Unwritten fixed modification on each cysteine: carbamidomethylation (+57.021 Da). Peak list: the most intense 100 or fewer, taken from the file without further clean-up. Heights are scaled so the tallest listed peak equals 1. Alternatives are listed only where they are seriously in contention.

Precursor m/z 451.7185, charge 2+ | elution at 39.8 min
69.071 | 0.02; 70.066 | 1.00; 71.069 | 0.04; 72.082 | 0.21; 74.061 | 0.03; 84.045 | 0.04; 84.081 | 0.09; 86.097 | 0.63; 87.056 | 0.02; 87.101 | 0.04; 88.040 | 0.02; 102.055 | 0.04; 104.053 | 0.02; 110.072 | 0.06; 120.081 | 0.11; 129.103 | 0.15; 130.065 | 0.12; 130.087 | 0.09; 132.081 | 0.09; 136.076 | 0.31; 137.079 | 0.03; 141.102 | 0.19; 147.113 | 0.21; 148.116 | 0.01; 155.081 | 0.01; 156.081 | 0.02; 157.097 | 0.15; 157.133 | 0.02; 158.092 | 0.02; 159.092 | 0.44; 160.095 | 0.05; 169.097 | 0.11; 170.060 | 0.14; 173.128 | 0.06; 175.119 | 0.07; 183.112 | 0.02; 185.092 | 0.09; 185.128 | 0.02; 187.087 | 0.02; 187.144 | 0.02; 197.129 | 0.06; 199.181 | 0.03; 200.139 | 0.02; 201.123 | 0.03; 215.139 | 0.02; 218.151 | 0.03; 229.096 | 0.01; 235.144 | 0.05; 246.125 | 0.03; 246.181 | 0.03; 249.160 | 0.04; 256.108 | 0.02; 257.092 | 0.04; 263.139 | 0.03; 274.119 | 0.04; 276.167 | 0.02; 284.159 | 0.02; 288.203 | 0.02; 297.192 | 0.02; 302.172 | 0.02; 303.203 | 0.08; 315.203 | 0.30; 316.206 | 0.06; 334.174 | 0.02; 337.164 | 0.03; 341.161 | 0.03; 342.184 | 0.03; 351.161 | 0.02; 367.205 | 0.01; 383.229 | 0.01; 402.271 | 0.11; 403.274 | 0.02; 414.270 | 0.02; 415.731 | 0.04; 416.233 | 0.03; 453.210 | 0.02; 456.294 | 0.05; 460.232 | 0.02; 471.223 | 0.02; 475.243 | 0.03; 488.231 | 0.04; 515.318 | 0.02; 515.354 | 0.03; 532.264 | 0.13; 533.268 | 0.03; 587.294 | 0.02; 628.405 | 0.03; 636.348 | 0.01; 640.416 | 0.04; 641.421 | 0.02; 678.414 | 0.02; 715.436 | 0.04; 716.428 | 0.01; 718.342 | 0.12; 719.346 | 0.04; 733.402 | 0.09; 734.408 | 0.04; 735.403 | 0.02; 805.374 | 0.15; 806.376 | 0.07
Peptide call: PSWGGWGR
Confidence: moderate
Other candidates: -
Peaks accounted for:
| m/z | ion |
|---|---|
| 70.066 | immonium P |
| 159.092 | immonium W |
| 805.374 | y7 |
| 157.097 | a2 |
| 532.264 | y5 |
| 718.342 | y6 |
| 185.092 | b2 |
| 175.119 | y1 |
| 806.376 | y7 isotope |
| 160.095 | immonium W isotope |
| 71.069 | immonium P isotope |
| 719.346 | y6 isotope |
| 533.268 | y5 isotope |
| 475.243 | y4 |
| 158.092 | y1-NH3 |
| 351.161 | y6-NH3^2 |

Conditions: Proteolytic enzyme: trypsin. Fragmentation technique: HCD.